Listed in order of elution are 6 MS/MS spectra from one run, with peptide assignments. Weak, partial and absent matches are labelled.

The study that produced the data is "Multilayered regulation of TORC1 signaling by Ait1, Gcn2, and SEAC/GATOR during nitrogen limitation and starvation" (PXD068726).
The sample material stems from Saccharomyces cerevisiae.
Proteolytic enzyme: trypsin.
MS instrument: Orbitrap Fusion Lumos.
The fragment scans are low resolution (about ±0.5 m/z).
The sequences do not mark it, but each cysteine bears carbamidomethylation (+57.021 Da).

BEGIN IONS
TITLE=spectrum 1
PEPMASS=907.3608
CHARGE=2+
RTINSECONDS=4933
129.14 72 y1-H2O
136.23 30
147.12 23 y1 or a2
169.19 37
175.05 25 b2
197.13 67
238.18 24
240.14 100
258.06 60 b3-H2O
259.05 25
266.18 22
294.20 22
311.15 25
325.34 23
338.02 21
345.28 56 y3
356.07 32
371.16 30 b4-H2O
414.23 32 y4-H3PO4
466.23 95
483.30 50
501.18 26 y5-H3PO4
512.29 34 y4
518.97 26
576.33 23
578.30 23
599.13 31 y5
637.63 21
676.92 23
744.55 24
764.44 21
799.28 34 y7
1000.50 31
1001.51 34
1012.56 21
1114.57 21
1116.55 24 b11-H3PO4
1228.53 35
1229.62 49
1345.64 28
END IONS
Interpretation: SSTINNDS[+79.9663]DSLSS[+79.9663]PTK with an M+1 precursor - tentative, 40%; or SST[+79.9663]INNDSDSLSS[+79.9663]PTK with an M+1 precursor - speculative, 25%; or S[+79.9663]STINNDSDSLSS[+79.9663]PTK with an M+1 precursor - speculative, 10%; or SS[+79.9663]TINNDSDSLSS[+79.9663]PTK with an M+1 precursor - speculative, 5%
Too few site-determining ions to place the modification firmly.

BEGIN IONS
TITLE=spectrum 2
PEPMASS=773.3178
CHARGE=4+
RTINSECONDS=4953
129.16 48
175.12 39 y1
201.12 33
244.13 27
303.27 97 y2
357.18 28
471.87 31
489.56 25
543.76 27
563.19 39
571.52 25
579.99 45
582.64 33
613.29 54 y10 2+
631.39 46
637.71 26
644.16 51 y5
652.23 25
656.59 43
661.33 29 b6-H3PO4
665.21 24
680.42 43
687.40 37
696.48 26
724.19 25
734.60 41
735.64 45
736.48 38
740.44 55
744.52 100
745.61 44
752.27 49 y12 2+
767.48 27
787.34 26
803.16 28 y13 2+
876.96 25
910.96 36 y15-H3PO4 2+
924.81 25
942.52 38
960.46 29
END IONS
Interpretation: KYENGS[+79.9663]PSDIS[+79.9663]FTYDTHNNDEPDKR with an M+1 precursor - fair, 70%; or KYENGS[+79.9663]PSDISFT[+79.9663]YDTHNNDEPDKR with an M+1 precursor - speculative, 15%; or KYENGSPS[+79.9663]DIS[+79.9663]FTYDTHNNDEPDKR with an M+1 precursor - speculative, 5%
Too few site-determining ions to place the modification firmly.

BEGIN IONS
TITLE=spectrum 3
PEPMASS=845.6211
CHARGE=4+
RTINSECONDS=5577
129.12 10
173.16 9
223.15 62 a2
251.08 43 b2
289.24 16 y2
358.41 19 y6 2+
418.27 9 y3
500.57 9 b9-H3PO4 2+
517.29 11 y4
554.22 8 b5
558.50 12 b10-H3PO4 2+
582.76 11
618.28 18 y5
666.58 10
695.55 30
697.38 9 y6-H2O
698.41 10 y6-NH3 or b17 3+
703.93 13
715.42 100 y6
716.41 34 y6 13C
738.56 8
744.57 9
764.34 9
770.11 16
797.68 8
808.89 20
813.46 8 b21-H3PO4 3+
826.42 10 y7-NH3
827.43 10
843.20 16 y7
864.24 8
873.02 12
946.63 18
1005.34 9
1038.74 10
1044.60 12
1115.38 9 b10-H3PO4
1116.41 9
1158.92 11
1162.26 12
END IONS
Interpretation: HISTDFS[+79.9663]DDDLEKEEHNDQSLQPTVENR with an M+1 precursor - speculative, 35%; or HISTDFSDDDLEKEEHNDQS[+79.9663]LQPTVENR with an M+1 precursor - speculative, 25%; or HIS[+79.9663]TDFSDDDLEKEEHN[+0.9840]DQSLQPTVENR - speculative, 10%; or HIS[+79.9663]TDFSDDDLEKEEHNDQSLQPTVENR with an M+1 precursor - speculative, 5%

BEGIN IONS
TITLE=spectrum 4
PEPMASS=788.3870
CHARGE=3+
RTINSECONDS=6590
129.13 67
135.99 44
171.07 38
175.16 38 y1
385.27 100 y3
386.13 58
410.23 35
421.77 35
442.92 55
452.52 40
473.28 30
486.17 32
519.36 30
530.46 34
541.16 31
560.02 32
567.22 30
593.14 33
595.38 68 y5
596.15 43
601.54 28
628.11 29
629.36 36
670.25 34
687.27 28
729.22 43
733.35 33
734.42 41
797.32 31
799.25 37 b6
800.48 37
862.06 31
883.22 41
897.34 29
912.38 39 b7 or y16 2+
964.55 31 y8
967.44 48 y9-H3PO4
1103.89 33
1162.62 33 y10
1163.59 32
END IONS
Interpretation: KRSS[+79.9663]FLLSSNPTDSS[+79.9663]PIPLR with an M+1 precursor - speculative, 25%; or KRS[+79.9663]SFLLSSNPTDSS[+79.9663]PIPLR with an M+1 precursor - speculative, 25%; or KRSS[+79.9663]FLLSSNPTDS[+79.9663]SPIPLR with an M+1 precursor - speculative, 5%; or KRS[+79.9663]SFLLSSNPTDS[+79.9663]SPIPLR with an M+1 precursor - speculative, 5%
Too few site-determining ions to place the modification firmly.

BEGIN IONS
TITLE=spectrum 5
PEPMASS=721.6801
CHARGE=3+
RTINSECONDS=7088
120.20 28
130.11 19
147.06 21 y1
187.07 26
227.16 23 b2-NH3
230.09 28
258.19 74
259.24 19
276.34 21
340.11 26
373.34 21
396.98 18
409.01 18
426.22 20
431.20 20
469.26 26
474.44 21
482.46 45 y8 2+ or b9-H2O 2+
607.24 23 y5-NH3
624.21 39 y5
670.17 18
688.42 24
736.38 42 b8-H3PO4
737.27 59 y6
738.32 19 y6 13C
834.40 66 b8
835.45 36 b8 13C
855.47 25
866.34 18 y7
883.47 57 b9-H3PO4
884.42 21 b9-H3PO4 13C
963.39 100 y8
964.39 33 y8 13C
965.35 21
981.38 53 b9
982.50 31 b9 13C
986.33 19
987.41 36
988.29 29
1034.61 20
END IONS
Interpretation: SRALGT[+79.9663]PAFFAPELCSTEK with an M+1 precursor - good, 90%; or S[+79.9663]RALGTPAFFAPELCSTEK with an M+1 precursor - speculative, 10%
Too few site-determining ions to place the modification firmly.

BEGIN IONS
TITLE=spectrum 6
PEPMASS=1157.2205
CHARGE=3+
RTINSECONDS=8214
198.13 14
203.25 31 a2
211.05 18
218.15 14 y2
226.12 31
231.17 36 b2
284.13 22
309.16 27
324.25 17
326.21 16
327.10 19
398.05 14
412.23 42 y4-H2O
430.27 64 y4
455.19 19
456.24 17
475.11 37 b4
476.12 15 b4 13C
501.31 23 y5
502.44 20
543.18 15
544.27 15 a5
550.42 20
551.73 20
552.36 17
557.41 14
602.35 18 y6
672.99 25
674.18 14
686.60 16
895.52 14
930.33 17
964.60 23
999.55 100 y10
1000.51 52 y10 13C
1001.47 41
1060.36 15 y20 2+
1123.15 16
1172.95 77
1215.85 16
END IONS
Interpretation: TEEDPIIKQDT[+79.9663]PSNLDFDFALPQTATAPDAK with an M+1 precursor - fair, 75%; or TEEDPIIKQDTPS[+79.9663]NLDFDFALPQTATAPDAK with an M+1 precursor - speculative, 10%
Too few site-determining ions to place the modification firmly.